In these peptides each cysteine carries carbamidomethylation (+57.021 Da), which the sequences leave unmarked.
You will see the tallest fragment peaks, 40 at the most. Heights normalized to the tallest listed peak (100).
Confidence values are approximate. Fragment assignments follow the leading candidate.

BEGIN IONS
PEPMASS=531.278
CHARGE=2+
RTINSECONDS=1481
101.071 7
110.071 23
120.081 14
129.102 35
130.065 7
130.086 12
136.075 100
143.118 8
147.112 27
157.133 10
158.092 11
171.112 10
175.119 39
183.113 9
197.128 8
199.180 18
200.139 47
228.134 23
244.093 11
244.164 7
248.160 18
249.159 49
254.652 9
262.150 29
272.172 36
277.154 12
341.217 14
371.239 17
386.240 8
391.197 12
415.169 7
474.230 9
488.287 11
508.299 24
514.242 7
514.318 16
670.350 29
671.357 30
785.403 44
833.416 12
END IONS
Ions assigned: 110.071 is immonium H; 136.075 is immonium Y; 158.092 is y1-NH3+; 175.119 is y1+; 197.128 is int(VP); 200.139 is int(LN-CO); 228.134 is int(LN); 249.159 is a2+; 254.652 is y4++; 272.172 is y2+; 277.154 is b2+; 371.239 is y3+; 391.197 is b3+; 415.169 is int(NYH); 508.299 is y4+; 514.242 is int(NYHV); 671.357 is y5+; 785.403 is y6+
Best match: YLNYHVPR
Est. probability: 99%
Next best: none close
Chemical formula: C50H72N14O12 | Calculated monoisotopic mass: 1060.5454 Da | Bonds covered: 6 of 7 | From protein: Glutamine--fructose-6-phosphate aminotransferase [isomerizing] 1 (GFPT1, Q06210) | Protein positions: 7-14 | Organism: Homo sapiens | Neutral mass: 1060.541 Da

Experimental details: The sample derives from Homo sapiens. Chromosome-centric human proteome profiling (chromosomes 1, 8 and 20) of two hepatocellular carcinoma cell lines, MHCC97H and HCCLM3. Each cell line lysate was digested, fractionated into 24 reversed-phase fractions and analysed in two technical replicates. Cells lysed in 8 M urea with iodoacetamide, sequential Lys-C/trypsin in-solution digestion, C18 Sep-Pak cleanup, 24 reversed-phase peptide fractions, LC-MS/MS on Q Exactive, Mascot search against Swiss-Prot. Ion dissociation was performed by HCD.